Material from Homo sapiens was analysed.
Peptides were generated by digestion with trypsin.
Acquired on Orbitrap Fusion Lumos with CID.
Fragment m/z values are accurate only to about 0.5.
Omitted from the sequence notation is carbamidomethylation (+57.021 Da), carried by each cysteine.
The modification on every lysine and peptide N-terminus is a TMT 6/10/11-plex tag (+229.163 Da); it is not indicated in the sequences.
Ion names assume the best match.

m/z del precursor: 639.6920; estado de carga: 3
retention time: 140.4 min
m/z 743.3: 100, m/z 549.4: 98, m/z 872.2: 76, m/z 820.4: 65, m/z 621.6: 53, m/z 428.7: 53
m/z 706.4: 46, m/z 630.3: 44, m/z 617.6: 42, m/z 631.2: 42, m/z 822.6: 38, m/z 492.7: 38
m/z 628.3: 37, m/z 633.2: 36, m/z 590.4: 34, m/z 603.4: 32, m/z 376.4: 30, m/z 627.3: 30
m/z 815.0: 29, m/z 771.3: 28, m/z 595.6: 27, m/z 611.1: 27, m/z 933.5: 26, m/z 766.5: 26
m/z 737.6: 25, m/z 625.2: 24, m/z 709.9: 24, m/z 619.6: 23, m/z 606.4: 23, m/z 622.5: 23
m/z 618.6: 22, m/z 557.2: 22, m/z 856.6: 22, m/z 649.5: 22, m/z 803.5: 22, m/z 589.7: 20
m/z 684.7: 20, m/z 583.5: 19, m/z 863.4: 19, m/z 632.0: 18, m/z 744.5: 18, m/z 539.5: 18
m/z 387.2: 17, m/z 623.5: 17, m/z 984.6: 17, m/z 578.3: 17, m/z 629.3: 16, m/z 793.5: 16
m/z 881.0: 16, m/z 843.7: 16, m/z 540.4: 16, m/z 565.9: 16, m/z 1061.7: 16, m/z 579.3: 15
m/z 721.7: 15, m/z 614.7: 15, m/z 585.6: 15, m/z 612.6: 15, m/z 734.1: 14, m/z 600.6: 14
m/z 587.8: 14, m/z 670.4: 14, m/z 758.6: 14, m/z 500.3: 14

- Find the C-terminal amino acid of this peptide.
  Residue: arginine (R).

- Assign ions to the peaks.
  387.2 -> y3+ +LVR | 706.4 -> y6+ +GDF | 820.4 -> y7+ +N | 933.5 -> y8+ +L | 1061.7 -> y9+ +Q | 587.8 -> y10++ +L | 630.3 -> b4+ | 743.3 -> b5+ +L | 856.6 -> b6+ +L | 984.6 -> b7+ +Q | 492.7 -> b7++ | 549.4 -> b8++ +L | 606.4 -> b9++ +N | 822.6 -> b13++ | 872.2 -> b14++ +V

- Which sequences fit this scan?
  EAEALLQLNGDFLVR
Match confidence: 0.99
Alternatives: none